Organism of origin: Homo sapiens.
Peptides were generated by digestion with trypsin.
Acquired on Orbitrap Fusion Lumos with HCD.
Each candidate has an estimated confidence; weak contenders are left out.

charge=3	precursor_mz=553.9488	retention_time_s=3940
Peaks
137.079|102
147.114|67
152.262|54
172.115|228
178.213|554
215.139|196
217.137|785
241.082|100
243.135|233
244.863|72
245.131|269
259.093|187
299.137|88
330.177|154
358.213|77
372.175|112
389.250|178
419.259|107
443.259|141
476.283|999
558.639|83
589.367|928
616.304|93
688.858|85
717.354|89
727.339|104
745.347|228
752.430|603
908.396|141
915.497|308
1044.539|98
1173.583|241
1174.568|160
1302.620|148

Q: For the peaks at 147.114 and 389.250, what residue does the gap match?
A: Here the gap is 242.136, a match for lysine (K) with a diglycine remnant of ubiquitin with its residue mass of 242.138.

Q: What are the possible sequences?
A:
1) MLLEEEYYLSK[GG]K, 98%

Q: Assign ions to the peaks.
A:
- y3, 476.283
- y4, 589.367
- a2, 217.137
- y5, 752.430
- y6, 915.497
- b2, 245.131
- y8, 1173.583
- internal LE, 243.135
- b6, 745.347
- internal LE-CO, 215.139
- internal EE, 259.093
- y2, 389.250
- internal SK[GG], 330.177
- y9, 1302.620
- internal LSK[GG], 443.259
- b7, 908.396
- internal LEE, 372.175
- b6-H2O, 727.339
- internal EE-H2O, 241.082
- y7, 1044.539
- b5, 616.304
- a6, 717.354
- b3, 358.213
- y1, 147.114

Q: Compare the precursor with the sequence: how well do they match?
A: We calculate m/z 553.9481, so the error is +1.2 ppm.

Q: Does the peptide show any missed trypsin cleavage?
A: No.

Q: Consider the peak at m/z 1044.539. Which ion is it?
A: m/z 1044.539 corresponds to y7, i.e. the last 7 residues (EYYLSKK), charge 1+.